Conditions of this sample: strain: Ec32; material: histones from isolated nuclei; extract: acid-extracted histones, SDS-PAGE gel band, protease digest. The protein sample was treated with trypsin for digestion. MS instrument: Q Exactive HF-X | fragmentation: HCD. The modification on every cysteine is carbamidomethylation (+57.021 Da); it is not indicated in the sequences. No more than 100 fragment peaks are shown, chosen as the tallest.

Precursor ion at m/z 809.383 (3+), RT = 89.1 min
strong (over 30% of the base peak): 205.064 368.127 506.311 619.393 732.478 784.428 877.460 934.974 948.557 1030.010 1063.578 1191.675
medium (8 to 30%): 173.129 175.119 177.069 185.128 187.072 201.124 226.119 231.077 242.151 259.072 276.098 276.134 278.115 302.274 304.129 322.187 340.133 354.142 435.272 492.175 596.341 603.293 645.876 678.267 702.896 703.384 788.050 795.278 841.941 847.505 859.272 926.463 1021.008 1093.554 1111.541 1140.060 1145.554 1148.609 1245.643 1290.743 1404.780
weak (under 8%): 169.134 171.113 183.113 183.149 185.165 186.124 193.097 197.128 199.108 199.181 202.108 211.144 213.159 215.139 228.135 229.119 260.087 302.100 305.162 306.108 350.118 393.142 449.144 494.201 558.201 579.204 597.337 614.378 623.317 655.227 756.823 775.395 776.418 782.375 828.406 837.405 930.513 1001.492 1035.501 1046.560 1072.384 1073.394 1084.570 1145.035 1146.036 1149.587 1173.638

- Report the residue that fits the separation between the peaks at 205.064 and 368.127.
  The difference is 163.063, which corresponds to tyrosine (Y), residue mass 163.063.

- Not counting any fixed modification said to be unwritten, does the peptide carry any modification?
  Affirmative: oxidation on M1 and oxidation to kynurenine on W4.

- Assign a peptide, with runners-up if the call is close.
  - M(+15.99)GYW(+3.99)DADYNVKDTDILALFR (0.90)

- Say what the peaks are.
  [(1063.578, "y9"), (1191.675, "y10"), (934.974, "y16^2"), (368.127, "b3"), (205.064, "b2"), (1030.010, "y17^2"), (732.478, "y6"), (948.557, "y8"), (619.393, "y5"), (877.460, "y15^2"), (784.428, "y13^2"), (506.311, "y4"), (175.119, "y1"), (596.341, "y10^2"), (847.505, "y7"), (788.050, "parent-CH4SO^3"), (841.941, "y14^2"), (304.129, "b3-CH4SO"), (1140.060, "y19^2"), (1111.541, "y18^2"), (177.069, "a2"), (1290.743, "y11"), (1021.008, "y17-H2O^2"), (278.115, "int YN"), (435.272, "y3"), (322.187, "y2"), (340.133, "a3"), (201.124, "int DI-CO"), (1404.780, "y12"), (354.142, "int YW(+3.99)"), (702.896, "y12^2"), (185.128, "int LA"), (645.876, "y11^2"), (926.463, "y16-NH3^2"), (187.072, "int DA"), (492.175, "int W(+3.99)DAD"), (302.100, "int DAD"), (393.142, "int DYN"), (558.201, "b4"), (306.108, "int W(+3.99)D"), (1046.560, "y9-NH3"), (305.162, "y2-NH3"), (350.118, "b3-H2O"), (229.119, "int DI"), (494.201, "b4-CH4SO")]

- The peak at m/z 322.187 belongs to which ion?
  Identity of m/z 322.187: y2 - the last 2 residues (FR), charge 1+.

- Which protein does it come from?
  Ribulose bisphosphate carboxylase large chain (rbcL, D1J7D6), residues 26 to 45.